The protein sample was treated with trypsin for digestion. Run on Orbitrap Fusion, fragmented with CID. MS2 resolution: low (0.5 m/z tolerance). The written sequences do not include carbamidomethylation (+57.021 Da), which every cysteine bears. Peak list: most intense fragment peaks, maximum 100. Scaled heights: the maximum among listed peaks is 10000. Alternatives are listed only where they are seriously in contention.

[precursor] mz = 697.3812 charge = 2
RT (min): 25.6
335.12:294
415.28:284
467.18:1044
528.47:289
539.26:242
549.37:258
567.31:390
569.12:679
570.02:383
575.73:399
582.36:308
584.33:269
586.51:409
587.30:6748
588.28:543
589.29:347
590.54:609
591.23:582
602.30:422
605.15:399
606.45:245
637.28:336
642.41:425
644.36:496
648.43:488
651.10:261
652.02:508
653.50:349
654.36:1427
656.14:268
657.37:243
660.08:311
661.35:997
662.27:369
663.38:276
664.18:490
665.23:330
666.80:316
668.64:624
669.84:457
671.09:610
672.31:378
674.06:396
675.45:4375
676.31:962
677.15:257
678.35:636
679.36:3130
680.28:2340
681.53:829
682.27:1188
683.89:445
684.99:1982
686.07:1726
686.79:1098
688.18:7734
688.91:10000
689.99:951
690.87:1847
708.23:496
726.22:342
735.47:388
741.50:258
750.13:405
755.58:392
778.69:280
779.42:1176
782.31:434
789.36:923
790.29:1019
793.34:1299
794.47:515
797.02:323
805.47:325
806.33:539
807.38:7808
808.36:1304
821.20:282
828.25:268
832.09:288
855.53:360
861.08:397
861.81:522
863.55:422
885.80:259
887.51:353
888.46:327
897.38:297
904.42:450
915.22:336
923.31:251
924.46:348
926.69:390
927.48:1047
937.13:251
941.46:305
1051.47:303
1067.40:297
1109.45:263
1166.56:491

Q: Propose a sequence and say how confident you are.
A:
- QR[Label:13C(6)15N(4)]GDQLVPFSTK[Label:13C(6)15N(2)], probability 0.98

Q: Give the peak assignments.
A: 335.12 b3-NH3 | 467.18 b4 | 567.31 a5 | 587.30 y5 | 588.28 y5 iso1 | 688.18 precursor-H2O 2+ | 708.23 b6 | 779.42 a7 | 789.36 b7-H2O | 790.29 b7-NH3 | 807.38 b7 | 808.36 b7 iso1 | 887.51 b8-NH3 | 904.42 b8 | 927.48 y8 | 1051.47 b9

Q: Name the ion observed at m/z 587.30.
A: What appears at m/z 587.30 is y5, namely the last 5 residues (PFSTK), charge 1+.

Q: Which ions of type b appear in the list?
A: b4, b6, b7, b8 and b9.